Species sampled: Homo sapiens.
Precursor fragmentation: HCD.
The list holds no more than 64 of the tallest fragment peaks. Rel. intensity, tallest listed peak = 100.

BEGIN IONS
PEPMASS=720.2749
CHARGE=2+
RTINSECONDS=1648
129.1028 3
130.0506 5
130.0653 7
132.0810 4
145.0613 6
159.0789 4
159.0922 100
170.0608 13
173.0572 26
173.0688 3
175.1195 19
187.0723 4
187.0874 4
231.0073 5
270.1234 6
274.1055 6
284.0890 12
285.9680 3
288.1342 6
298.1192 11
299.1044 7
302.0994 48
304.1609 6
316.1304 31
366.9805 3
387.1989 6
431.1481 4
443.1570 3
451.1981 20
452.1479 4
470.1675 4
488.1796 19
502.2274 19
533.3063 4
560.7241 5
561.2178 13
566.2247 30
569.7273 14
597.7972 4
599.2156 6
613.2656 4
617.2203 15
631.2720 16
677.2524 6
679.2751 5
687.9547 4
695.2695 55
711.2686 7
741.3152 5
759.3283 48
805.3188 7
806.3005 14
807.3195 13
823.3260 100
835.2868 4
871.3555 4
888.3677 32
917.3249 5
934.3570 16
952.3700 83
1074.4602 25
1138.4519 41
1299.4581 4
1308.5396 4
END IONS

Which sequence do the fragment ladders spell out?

Since the precursor at m/z 720.2749 has charge 2+, its neutral mass is 1438.535 Da.

Stepping through the y ions from the C-terminus, beginning from water plus a proton (19.018):
y1 175.1195: +156.1017 = R
y2 304.1609: +129.0414 = E
y3 451.1981: +147.0372 = M(+15.99)
y4 566.2247: +115.0266 = D
y5 695.2695: +129.0448 = E
y6 823.3260: +128.0565 = Q
y7 952.3700: +129.0440 = E
y8 1138.4519: +186.0819 = W
From the last y ion up to MH+: 301.09 = a gap (could be D + W, in either order)

We read the b series from the N-terminus, starting from a proton (1.007):
b2 173.0572: +172.0499 = a gap (could be D + G, in either order)
b3 302.0994: +129.0422 = E
b4 488.1796: +186.0802 = W
b5 617.2203: +129.0407 = E

That gives {172.0499}EWEQEDM[+15.9949]ER; these steps do not settle the rest.

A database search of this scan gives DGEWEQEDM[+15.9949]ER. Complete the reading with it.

DG weighs 172.048, for the gap of 172.0499.
The whole peptide comes to 1438.531 Da, against 1438.535 measured.

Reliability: confident, 99%
Annotation: 175.12 y1 | 304.16 y2 | 451.20 y3 | 566.22 y4 | 695.27 y5 | 823.33 y6 | 952.37 y7 | 1138.45 y8 | 569.73 y8^2 | 173.06 b2 | 302.10 b3 | 488.18 b4 | 617.22 b5 | 387.20 y3-64 | 502.23 y4-64 | 631.27 y5-64 | 677.25 y5-18 | 759.33 y6-64 | 805.32 y6-18 | 806.30 y6-17 | 888.37 y7-64 | 934.36 y7-18 | 560.72 y8-18^2 | 561.22 y8-17^2 | 284.09 b3-18 | 470.17 b4-18 | 599.22 b5-18 | 145.06 a2 | 274.11 a3 | 711.27 precursor-18^2 | 187.07 GE internal | 288.13 EW-28 internal | 298.12 EW-18 internal | 316.13 EW internal | 159.09 W immonium